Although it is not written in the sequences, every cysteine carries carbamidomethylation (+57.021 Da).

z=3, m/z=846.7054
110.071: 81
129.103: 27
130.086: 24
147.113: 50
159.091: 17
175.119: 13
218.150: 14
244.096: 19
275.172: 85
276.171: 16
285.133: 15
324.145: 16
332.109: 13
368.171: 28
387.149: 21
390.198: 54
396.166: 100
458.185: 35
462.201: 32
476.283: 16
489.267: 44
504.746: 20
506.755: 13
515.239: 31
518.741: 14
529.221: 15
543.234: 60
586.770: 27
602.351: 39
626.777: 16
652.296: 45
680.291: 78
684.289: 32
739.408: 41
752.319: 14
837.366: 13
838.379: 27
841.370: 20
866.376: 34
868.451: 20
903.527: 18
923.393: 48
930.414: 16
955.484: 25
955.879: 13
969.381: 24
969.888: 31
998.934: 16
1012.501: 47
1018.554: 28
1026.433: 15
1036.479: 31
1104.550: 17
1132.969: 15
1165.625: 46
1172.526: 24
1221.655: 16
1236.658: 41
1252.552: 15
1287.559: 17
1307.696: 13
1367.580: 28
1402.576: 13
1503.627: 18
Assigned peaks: no assignments
Likeliest peptide: no confident match

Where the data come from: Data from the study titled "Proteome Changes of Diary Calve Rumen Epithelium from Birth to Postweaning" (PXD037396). The sample is from Bos taurus. Sample details: strain: Holstein; material: rumen epithelium. Digestion protease: trypsin. These are HCD spectra acquired on Q Exactive HF.